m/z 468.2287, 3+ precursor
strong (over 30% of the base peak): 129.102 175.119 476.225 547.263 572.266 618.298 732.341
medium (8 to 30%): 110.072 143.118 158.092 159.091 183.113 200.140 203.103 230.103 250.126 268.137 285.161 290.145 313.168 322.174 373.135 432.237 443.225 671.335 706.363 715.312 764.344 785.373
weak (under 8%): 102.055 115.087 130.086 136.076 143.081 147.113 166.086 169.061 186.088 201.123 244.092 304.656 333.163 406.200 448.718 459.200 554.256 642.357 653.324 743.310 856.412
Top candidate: AKQDEVNAAWDR - high, 98%
Molecular formula: C59H91N19O21; Calculated mass: 1401.6637 Da; Cleavages seen: 9 of 11; Protein match: Spectrin alpha chain, erythrocytic 1 (Spta1, P08032); Precursor neutral mass: 1401.664 Da
Fragment assignments: E immonium = 102.055, int. AA-CO = 115.087, int. AA = 143.081, y1-NH3 = 158.092, W immonium = 159.091, y1 = 175.119, b2-NH3 = 183.113, int. NA = 186.088, b2 = 200.140, y3-NH3 2+ = 230.103, int. QD = 244.092, y2 = 290.145, int. QDE = 373.135, b4 = 443.225, y3-NH3 = 459.200, y3 = 476.225, y4 = 547.263, b5-H2O = 554.256, b5 = 572.266, y5 = 618.298, b6-H2O = 653.324, b6 = 671.335, y6-NH3 = 715.312, y6 = 732.341, b7 = 785.373, b8 = 856.412

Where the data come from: The sample originates from Mus musculus. Sample details: material: brain. The protein sample was treated with trypsin for digestion. These spectra were measured on Q Exactive.